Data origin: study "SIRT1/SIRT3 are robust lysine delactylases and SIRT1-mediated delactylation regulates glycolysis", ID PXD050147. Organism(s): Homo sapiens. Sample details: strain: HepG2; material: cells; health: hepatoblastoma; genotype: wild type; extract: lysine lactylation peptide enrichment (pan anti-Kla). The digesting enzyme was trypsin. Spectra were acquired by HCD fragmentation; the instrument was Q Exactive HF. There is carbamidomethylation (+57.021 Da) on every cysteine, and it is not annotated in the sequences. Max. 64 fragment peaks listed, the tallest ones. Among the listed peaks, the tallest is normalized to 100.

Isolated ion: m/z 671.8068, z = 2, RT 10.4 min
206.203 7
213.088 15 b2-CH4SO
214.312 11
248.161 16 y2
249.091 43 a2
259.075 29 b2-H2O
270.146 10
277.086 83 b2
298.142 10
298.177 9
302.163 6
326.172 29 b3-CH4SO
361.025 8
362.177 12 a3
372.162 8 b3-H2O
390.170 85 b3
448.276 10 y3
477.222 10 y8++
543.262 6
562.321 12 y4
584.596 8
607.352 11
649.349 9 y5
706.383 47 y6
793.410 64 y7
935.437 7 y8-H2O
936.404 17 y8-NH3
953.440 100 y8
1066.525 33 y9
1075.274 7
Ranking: {"M(ox)EICSGSNK(lac)TK": "90%"}
Modified residues: oxidation on M1 and lactylation on K9
Elemental formula: C52H91N15O22S2
Theoretical neutral mass: 1341.5905 Da
Precursor error: +6.4 ppm
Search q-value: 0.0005
From protein: Mediator of RNA polymerase II transcription subunit 1 (MED1, Q15648)
Taxon: Homo sapiens
Observed mass: 1341.599 Da